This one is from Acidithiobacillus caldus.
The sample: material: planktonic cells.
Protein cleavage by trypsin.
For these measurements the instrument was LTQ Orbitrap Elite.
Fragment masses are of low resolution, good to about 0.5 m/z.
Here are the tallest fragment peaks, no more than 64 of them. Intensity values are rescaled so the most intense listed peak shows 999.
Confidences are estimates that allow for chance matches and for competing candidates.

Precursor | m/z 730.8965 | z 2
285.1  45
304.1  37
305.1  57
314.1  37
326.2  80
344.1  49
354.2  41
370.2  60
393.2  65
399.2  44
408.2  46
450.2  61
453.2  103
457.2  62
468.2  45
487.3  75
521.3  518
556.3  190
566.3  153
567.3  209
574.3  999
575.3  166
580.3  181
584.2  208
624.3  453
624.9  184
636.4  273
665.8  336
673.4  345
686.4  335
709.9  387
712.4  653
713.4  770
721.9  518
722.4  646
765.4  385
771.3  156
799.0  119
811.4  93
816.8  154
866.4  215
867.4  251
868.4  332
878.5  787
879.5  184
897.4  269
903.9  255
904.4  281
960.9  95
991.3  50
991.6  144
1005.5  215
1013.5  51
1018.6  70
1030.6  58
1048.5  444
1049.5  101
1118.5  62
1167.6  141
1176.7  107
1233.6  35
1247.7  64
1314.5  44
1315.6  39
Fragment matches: 285.1 is b3; 450.2 is y3; 453.2 is b5-NH3; 487.3 is y8-H2O++; 521.3 is y4; 566.3 is b6-NH3; 624.3 is y11++; 636.4 is y5; 722.4 is precursor-H2O++; 765.4 is y6; 878.5 is y7; 879.5 is y7 M+1; 991.6 is y8; 1030.6 is y9-H2O; 1048.5 is y9; 1049.5 is y9 M+1; 1167.6 is b11; 1176.7 is y10; 1247.7 is y11; 1314.5 is b12; 1315.6 is b12 M+1
Ranked matches:
* VNAQGIIEDARFK, probability 0.99
PTMs: none
Molecular formula: C64H105N19O20
Precursor error: +0.1 ppm
Bond coverage: 11 of 12
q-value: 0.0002
Source protein: Iron-sulfur cluster assembly scaffold protein IscU (BAE27_13595, A0A1E7YX71)
Taxon: Acidithiobacillus caldus
Measured neutral mass: 1459.778 Da
Residues the ladder does not order: V1-N2